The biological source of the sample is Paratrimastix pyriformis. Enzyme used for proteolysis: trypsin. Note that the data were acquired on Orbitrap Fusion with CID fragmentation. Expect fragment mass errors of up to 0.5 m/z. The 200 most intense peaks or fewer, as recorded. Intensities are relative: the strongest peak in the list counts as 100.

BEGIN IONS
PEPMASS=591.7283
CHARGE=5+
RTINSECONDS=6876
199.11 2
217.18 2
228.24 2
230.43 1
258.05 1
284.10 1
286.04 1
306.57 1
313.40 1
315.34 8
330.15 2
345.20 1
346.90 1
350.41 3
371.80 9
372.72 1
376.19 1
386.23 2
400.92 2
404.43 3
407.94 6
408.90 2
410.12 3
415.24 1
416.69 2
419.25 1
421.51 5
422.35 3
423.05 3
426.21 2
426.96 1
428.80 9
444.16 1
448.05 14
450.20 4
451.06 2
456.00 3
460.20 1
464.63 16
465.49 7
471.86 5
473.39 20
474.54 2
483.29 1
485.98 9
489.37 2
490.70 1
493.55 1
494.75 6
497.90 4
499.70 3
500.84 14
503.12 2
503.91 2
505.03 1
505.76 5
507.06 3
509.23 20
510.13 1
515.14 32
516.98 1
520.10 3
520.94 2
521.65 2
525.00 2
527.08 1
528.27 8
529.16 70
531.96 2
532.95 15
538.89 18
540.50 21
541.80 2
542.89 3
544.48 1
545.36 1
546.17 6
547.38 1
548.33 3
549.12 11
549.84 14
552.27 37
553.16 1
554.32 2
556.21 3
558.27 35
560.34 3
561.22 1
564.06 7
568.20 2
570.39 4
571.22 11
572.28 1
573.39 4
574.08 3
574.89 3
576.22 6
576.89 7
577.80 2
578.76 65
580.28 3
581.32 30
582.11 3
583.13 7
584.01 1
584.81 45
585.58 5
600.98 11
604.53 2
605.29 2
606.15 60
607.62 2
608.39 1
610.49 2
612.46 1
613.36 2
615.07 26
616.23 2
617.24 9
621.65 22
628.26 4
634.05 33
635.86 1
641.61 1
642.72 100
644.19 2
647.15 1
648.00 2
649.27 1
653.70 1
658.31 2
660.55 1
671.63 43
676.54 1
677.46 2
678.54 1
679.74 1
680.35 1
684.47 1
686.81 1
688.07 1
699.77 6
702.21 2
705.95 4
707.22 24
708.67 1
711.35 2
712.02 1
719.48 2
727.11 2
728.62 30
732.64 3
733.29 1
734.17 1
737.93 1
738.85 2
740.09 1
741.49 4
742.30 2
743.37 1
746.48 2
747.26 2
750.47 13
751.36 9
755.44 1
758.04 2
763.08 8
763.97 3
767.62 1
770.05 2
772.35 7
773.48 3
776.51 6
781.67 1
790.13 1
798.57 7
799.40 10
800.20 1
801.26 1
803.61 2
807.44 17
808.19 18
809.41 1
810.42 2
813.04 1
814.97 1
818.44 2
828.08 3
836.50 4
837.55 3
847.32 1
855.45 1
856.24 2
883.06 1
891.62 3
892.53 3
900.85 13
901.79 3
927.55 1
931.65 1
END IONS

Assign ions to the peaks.
642.72  y9++
529.16  y7++
578.76  y8++
671.63  b10++
558.27  b8++
515.14  b7++
728.62  b11++
615.07  b9++
707.22  y10++
473.39  y2
538.89  y12+++
807.44  y12++
464.63  b6++ or y6++
500.84  y11+++
750.47  y11++
900.85  b14++
371.80  y4++
763.08  b12-H2O++
474.54  y2 isotope

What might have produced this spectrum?
[TMT6plex]-MHNSDITSIINSEQVQSVLRPK[TMT6plex]
Confidence in the match: confident, 99%
Other possibilities: -

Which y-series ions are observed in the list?
y2, y4, y7, y8, y9, y10, y11 and y12.

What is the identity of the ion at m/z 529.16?
The peak at m/z 529.16 comes from y7++, that is, the last 7 residues (QSVLRPK), charge 2+.